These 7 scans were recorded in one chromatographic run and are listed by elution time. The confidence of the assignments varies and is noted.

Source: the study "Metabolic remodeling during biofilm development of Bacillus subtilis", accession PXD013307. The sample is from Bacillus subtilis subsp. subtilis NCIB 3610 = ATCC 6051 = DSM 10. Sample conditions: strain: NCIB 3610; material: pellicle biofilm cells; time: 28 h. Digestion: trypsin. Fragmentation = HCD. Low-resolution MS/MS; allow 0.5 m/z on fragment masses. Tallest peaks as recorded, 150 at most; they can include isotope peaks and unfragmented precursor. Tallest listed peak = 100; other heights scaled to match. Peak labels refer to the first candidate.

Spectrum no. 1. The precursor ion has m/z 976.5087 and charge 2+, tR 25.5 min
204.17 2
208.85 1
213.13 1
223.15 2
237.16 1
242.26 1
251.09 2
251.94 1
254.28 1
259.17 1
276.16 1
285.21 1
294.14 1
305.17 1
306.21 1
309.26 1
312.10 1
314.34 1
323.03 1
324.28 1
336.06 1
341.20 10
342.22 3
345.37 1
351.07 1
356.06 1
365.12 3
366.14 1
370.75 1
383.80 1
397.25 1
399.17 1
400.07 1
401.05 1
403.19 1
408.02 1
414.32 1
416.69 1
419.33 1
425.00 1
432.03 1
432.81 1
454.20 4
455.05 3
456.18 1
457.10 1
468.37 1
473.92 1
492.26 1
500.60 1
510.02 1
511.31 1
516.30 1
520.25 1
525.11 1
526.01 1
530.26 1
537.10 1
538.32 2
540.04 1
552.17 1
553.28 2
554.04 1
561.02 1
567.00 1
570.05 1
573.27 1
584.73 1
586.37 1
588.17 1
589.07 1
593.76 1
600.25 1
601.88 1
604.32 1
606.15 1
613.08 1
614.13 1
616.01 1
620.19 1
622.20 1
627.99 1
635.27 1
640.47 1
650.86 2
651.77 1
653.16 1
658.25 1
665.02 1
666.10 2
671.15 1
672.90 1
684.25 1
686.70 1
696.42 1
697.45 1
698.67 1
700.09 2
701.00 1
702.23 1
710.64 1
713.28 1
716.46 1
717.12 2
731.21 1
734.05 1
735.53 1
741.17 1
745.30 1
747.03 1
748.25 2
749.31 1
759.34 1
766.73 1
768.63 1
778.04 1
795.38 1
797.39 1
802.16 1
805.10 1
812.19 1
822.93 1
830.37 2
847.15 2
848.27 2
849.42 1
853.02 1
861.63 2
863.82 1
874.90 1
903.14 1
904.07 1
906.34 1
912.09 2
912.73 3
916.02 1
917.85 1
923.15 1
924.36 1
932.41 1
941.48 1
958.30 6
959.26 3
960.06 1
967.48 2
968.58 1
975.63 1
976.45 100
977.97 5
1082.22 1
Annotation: y2 +GK = 204.17, y3 +H = 341.20, y4 +I = 454.20, y9 = 941.48, y17(2+) = 912.09, b7 = 795.38, b4-NH3 = 399.17, b8-NH3 = 906.34
Proposed peptide: KMGVHIEQSSSDVVIHGK at M+1, probability 0.90; else KMGVHIEQ[Deamidated]SSSDVVIHGK, probability 0.05
Theoretical neutral mass: 1949.9993 Da
Intensity explained: 8%
Bonds covered: 6 of 17
Residues whose order the peaks leave open: M2-E7, Q8-S9, S10-V14, G17-K18

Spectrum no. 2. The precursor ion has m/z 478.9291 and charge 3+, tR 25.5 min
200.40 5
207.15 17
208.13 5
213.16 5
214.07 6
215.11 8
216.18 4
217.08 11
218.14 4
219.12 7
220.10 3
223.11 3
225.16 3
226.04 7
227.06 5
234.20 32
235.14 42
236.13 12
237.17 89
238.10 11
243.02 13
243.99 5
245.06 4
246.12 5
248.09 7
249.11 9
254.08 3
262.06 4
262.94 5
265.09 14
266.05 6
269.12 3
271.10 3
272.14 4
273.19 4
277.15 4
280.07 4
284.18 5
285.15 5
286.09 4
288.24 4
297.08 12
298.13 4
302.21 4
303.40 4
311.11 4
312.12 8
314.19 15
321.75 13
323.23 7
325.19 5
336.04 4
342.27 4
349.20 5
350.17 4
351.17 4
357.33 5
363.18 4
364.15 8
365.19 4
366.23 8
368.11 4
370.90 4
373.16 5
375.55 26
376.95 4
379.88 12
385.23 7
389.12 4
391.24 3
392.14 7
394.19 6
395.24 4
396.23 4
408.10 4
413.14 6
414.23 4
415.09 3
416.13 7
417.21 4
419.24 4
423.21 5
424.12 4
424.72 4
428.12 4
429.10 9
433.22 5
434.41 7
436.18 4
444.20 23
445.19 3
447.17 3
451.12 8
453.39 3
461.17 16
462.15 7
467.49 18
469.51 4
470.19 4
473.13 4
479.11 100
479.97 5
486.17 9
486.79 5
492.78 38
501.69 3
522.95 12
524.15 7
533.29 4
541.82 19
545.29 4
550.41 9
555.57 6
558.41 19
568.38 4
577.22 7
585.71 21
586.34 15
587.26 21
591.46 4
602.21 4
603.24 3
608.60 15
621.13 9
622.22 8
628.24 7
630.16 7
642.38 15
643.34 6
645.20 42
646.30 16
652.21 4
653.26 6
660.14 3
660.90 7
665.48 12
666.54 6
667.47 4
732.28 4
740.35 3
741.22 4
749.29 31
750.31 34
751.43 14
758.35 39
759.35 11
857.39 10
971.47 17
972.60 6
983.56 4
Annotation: y2 +K[Butyryl]R = 373.16, y3 +A = 444.20, y5 +SN = 645.20, y6 +I = 758.35, y6(2+) = 379.88, y7 +V = 857.39, y7(2+) = 429.10, y8 +N = 971.47, y8(2+) = 486.17, y9(2+) +Q = 550.41, y10(2+) +A = 585.71, b2 +TY = 265.09, b3 +A = 336.04, a2 = 237.17, y3 isotope = 445.19, y5 isotope = 646.30, y6 isotope = 759.35, y8 isotope = 972.60
Proposed peptide: TYAQNVISNAK[Butyryl]R, probability 0.30

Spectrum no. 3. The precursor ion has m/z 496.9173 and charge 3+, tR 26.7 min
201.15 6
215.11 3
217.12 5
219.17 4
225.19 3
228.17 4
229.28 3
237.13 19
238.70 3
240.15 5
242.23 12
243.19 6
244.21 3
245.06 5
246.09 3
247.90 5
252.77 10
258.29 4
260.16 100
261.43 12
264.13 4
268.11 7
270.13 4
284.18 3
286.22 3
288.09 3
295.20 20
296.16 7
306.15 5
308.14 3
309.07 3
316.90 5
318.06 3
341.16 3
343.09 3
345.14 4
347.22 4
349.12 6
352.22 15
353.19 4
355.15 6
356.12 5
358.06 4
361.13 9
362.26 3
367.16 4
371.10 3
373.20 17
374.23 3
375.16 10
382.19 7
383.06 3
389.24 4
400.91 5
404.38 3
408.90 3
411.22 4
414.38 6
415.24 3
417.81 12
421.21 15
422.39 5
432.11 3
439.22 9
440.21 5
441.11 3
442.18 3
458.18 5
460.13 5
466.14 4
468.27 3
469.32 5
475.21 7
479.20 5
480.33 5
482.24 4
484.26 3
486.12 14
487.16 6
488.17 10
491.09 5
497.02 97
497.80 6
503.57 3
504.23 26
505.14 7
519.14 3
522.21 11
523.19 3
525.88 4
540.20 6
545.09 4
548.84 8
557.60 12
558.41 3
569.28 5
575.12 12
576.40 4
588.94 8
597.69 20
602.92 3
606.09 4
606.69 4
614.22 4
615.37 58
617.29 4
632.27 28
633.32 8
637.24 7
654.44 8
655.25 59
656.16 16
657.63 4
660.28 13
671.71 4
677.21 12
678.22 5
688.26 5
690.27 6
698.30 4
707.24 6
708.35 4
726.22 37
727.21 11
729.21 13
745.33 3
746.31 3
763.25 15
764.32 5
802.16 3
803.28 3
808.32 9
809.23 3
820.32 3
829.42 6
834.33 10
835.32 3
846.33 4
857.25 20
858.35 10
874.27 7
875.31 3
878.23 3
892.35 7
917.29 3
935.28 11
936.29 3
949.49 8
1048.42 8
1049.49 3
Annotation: no ion series assigned
Proposed peptide: no reliable match

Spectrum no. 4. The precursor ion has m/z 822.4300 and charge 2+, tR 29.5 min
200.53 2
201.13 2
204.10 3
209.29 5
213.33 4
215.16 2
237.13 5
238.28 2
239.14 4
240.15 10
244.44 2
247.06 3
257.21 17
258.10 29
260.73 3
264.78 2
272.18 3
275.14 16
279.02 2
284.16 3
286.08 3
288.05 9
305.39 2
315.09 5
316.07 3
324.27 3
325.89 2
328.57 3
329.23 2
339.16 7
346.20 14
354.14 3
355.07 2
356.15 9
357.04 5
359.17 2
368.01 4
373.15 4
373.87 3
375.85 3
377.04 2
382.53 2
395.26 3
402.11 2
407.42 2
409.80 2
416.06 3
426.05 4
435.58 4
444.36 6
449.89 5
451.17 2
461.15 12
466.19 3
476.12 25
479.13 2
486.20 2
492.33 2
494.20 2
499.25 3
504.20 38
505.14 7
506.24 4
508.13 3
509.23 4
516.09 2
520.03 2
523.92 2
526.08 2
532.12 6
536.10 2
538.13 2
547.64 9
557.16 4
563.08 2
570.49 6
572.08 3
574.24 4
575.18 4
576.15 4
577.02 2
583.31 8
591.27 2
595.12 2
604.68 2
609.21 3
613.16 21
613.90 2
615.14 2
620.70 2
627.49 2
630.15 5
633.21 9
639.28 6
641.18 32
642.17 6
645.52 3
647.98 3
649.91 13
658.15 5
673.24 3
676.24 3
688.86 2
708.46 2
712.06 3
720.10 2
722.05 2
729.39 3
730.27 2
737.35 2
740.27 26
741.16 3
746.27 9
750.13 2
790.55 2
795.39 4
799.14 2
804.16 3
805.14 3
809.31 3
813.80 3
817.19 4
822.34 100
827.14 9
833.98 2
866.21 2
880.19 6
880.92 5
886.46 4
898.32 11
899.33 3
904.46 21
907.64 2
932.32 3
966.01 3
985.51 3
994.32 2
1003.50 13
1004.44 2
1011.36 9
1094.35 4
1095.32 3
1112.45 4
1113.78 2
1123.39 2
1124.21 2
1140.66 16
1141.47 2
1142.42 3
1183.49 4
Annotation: y2 +QK = 275.14, y3 +A = 346.20, y4 +D = 461.15, y5 +A = 532.12, y6 +T = 633.21, y7 +L = 746.27, y9 +SA = 904.46, y10 +V = 1003.50, y11 +H = 1140.66, y12(2+) +H = 639.28, b5 = 504.20, b6 +H = 641.18, b7 +V = 740.27, b9 +SA = 898.32, b10 +L = 1011.36, b11 +T = 1112.45, b12 +A = 1183.49, b13(2+) +D = 649.91, y2-NH3 = 258.10, b5-H2O = 486.20, b8-H2O = 809.31, a4 = 339.16, b5 isotope = 505.14, b6 isotope = 642.17, b7 isotope = 741.16, b9 isotope = 899.33, y10 isotope = 1004.44, y11 isotope = 1141.47
Proposed peptide: VN[Ammonia-loss]GIHHVSALTADAQK, probability 0.70

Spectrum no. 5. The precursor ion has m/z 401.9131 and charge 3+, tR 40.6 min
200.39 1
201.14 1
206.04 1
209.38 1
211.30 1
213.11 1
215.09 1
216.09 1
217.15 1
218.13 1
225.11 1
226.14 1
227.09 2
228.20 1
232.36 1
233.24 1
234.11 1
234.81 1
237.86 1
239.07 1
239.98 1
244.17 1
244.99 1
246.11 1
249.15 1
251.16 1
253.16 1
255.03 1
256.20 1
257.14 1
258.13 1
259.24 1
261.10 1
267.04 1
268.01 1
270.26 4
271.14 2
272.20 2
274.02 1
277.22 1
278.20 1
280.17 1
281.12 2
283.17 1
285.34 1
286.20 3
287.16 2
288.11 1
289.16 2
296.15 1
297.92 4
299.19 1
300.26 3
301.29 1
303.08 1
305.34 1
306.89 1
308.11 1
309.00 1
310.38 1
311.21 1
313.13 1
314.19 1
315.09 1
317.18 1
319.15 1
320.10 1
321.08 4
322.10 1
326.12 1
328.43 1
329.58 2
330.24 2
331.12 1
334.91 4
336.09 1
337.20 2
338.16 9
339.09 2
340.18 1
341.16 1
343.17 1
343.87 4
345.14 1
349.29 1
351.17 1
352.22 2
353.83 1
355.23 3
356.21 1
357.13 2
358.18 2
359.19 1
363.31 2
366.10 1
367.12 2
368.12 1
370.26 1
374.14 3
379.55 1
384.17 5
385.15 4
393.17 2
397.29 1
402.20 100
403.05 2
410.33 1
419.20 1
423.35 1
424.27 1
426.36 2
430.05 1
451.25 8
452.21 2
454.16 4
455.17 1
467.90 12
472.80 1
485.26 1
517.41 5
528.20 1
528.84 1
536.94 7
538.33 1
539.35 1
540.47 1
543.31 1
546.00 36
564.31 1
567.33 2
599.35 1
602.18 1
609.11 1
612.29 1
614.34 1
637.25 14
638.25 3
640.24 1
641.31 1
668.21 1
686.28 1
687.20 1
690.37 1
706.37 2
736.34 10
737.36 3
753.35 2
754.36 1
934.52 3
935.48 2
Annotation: y2 +YR = 338.16, y3 +I = 451.25, y4 +W = 637.25, y5 +V = 736.34, y6 +K[Butyryl] = 934.52, y6(2+) = 467.90, y7(2+) +V = 517.41, y8(2+) +G = 546.00, b3 +LGV = 270.26, b5 +K[Butyryl]V = 567.33, b6 +W = 753.35, y2-NH3 = 321.08, y3 isotope = 452.21, y4 isotope = 638.25, y5 isotope = 737.36, b6 isotope = 754.36
Proposed peptide: LGVK[Butyryl]VWIYR, probability 0.85
Theoretical neutral mass: 1202.7176 Da
Intensity explained: 31%
Bonds covered: 7 of 8
Residues whose order the peaks leave open: Y8-R9

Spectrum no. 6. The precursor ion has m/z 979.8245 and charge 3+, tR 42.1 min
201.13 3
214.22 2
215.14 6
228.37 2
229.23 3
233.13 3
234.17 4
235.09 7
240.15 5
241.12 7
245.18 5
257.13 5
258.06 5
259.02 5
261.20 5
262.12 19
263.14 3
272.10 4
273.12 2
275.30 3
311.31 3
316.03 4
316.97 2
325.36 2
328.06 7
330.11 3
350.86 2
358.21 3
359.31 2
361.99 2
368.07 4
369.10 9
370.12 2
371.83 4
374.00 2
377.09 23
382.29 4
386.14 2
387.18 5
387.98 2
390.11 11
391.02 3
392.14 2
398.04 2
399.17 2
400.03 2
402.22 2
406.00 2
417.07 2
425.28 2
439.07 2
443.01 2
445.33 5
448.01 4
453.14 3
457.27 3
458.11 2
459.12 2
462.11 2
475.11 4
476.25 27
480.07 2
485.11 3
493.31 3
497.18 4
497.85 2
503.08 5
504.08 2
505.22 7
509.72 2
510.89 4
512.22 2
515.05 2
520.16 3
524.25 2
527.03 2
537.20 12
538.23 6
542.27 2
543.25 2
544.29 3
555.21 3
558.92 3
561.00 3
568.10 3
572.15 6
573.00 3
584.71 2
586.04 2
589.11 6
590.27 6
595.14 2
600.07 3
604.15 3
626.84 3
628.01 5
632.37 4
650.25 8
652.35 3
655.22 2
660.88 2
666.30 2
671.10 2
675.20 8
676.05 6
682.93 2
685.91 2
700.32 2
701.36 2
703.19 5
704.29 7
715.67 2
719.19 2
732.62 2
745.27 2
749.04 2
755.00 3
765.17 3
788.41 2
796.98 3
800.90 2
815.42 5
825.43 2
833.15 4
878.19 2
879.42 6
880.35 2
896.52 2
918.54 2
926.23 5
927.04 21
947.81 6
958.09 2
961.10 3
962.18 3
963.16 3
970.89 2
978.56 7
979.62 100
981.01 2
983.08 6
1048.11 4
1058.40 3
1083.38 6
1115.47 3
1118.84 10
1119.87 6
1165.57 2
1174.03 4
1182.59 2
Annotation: y3 +SKR = 390.11, y4 +F = 537.20, y5 +D = 652.35, y6 +I = 765.17, y7 +N = 879.42, y9 +HV = 1115.47, y16(2+) = 983.08, y19(2+) +AAE = 1118.84, b3 +SVE = 316.03, y3 isotope = 391.02, y7 isotope = 880.35
Proposed peptide: SVEEQQAAELPYEIPHHVNIDFSKR at M+1, probability 0.85; else SVEEQQAAELPYEIPHHVN[Deamidated]IDFSKR, probability 0.15
Theoretical neutral mass: 2935.4464 Da
Intensity explained: 9%
Bonds covered: 9 of 24
Residues whose order the peaks leave open: S1-E3, E4-Q6, A7-E9, L10-H16, H17-V18, S23-R25

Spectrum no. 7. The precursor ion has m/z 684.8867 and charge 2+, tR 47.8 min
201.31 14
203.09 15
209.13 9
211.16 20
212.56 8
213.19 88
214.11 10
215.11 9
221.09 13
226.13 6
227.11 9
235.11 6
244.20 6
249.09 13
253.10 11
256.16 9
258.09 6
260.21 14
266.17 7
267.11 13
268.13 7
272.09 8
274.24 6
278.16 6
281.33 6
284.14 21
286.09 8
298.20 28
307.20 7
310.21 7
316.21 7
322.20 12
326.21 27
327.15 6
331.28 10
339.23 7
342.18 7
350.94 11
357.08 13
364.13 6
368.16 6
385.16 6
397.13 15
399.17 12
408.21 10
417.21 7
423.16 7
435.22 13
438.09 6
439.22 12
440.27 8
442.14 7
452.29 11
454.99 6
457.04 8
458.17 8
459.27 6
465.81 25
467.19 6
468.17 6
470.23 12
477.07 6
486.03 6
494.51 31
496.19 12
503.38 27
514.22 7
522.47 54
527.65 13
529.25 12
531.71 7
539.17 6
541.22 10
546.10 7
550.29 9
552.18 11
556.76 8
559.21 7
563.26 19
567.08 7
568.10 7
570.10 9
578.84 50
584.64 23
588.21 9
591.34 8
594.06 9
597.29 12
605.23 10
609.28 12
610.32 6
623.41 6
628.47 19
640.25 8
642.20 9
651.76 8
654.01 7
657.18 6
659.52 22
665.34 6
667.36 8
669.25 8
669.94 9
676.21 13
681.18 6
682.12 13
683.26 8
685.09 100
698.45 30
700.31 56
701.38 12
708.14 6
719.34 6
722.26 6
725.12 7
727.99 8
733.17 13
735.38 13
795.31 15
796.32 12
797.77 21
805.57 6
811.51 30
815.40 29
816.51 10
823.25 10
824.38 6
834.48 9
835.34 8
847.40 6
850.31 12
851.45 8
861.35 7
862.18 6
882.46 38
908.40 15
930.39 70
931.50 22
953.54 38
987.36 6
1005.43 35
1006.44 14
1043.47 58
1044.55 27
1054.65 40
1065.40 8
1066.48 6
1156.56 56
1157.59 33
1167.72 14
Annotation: y2 +FR = 322.20, y3 +L = 435.22, y4 +Q = 563.26, y5 +H = 700.31, y6 +D = 815.40, y6(2+) = 408.21, y7 +D = 930.39, y7(2+) = 465.81, y8 +I = 1043.47, y8(2+) = 522.47, y9 +I = 1156.56, y9(2+) = 578.84, y10(2+) +V = 628.47, b2 +IV = 213.19, b3 +I = 326.21, b4 +I = 439.22, b6 +DD = 669.25, y3-H2O = 417.21, a3 = 298.20, y5 isotope = 701.38, y6 isotope = 816.51, y7 isotope = 931.50, y8 isotope = 1044.55, y9 isotope = 1157.59
Proposed peptide: IVIIDDHQLFR, probability 0.99
Theoretical neutral mass: 1367.7561 Da
Intensity explained: 34%
Bonds covered: 9 of 10
Residues whose order the peaks leave open: F10-R11